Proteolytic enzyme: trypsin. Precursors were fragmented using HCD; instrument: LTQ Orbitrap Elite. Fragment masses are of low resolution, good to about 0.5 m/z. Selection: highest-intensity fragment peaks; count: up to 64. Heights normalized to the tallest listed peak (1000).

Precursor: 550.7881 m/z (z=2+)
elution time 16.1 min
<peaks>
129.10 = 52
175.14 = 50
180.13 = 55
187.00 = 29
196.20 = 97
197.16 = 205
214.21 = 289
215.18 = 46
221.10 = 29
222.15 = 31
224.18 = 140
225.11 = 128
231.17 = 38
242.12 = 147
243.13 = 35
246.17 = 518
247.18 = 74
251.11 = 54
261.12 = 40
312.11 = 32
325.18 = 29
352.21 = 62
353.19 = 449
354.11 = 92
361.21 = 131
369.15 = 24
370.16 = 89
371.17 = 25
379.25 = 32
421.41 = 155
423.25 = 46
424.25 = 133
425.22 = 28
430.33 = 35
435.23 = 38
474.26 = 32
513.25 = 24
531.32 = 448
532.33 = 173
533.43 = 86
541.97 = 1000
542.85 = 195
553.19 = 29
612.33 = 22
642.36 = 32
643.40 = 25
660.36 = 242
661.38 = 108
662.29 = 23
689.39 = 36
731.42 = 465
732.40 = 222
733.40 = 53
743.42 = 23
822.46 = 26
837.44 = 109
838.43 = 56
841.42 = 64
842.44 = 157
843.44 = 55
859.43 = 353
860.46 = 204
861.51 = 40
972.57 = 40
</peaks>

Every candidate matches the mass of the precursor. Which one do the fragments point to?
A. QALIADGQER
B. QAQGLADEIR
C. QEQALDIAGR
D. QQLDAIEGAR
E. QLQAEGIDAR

Choice E (QLQAEGIDAR). Ion types: b and y; matched: 3 for A, 3 for B, 4 for C, 5 for D and 12 for E.

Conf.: secure, 99%
Fragment matches:
175.14 y(1)
246.17 y(2)
361.21 y(3)
474.26 y(4)
531.32 y(5)
660.36 y(6)
731.42 y(7)
859.43 y(8)
430.33 y(8)++
972.57 y(9)
242.12 b(2)
370.16 b(3)
513.25 y(5)-H2O
642.36 y(6)-H2O
841.42 y(8)-H2O
842.44 y(8)-NH3
421.41 y(8)-H2O++
224.18 b(2)-H2O
352.21 b(3)-H2O
353.19 b(3)-NH3
423.25 b(4)-H2O
424.25 b(4)-NH3
553.19 b(5)-NH3
837.44 b(8)-H2O
214.21 a(2)
541.97 precursor-H2O++
354.11 b(3)-NH3 iso1
371.17 b(3) iso1
425.22 b(4)-NH3 iso1
532.33 y(5) iso1
661.38 y(6) iso1
732.40 y(7) iso1
843.44 y(8)-NH3 iso1
860.46 y(8) iso1